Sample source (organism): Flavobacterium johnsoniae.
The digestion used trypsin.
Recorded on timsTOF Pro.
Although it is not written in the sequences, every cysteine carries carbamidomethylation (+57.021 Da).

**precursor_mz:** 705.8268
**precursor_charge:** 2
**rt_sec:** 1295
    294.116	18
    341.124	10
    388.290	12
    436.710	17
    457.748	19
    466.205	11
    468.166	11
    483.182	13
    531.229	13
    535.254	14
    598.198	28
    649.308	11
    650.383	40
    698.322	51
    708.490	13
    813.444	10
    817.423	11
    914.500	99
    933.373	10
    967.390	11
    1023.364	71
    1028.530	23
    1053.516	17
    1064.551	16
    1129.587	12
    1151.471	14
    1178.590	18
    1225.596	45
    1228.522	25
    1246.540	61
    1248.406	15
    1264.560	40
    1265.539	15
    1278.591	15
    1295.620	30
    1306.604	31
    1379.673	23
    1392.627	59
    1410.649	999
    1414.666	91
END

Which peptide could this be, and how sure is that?
DACNHYFDKLK
Certainty: 99%

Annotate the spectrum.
[(388.290, "y3"), (598.198, "b5"), (650.383, "y5"), (813.444, "y6"), (1023.364, "b8"), (1064.551, "y8"), (1151.471, "b9"), (1246.540, "b10-H2O"), (1264.560, "b10"), (1278.591, "y10-NH3"), (1295.620, "y10"), (1410.649, "p")]

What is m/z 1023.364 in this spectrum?
For m/z 1023.364, the assignment is b8: the first 8 residues (DACNHYFD), charge 1+.

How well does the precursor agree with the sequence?
By calculation the m/z is 705.8272, which means an error of -0.5 ppm.

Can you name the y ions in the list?
y3, y5, y6, y8 and y10.

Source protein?
Chromosome segregation protein (BKM63_13900, A0A1J7CPM5), residues 491 to 501; it is shared, with other genes numbering 1.